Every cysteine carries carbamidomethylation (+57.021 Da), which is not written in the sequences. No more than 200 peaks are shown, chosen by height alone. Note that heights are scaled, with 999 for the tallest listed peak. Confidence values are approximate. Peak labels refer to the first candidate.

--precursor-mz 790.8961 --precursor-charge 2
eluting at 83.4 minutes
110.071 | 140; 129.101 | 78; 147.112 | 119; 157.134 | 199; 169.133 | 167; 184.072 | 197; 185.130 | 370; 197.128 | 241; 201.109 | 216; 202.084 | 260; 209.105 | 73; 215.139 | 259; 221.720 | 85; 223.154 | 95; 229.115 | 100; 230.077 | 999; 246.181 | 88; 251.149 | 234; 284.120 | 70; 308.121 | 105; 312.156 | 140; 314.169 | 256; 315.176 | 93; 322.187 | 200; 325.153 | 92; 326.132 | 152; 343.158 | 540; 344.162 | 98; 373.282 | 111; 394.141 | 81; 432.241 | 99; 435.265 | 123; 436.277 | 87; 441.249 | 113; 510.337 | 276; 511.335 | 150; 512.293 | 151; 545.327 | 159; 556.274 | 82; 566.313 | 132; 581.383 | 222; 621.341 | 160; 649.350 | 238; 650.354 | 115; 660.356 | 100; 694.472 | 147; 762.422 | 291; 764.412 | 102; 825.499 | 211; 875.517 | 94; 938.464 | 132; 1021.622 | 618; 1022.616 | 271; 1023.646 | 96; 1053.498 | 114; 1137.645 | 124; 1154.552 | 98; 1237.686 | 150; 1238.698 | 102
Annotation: 129.101 y1-H2O, 147.112 y1, 157.134 a2, 185.130 b2, 246.181 y2, 314.169 b3, 432.241 y4, 545.327 y5, 660.356 y6, 938.464 y8, 1053.498 y9, 1154.552 y10
Match: LAELTDFMDLGEVK
Estimated confidence: very high, 99%
Competing matches: none
Monoisotopic mass: 1579.7804 Da; Matched intensity: 17%; Cleavages seen: 10 of 13; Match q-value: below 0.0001; Protein match: Ribosomal protein L11 methyltransferase (prmA, Q04J12); Location: 82-95; Taxon: Streptococcus pneumoniae; Observed mass: 1579.778 Da; Order not shown by the fragments: L1-A2, F7-M8, G11-E12

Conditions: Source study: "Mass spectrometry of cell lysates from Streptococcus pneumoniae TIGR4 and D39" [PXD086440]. The study's record names Streptococcus pneumoniae TIGR4 and Streptococcus pneumoniae D39. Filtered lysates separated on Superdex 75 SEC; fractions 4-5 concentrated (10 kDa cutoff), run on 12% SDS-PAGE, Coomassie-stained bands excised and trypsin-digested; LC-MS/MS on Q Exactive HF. Conditions of this sample: strain: D39; genotype: wild type; material: cell lysate; extract: size-exclusion fractions 4-5, >10 kDa, SDS-PAGE band. Protease used: trypsin. MS/MS acquired on Q Exactive HF.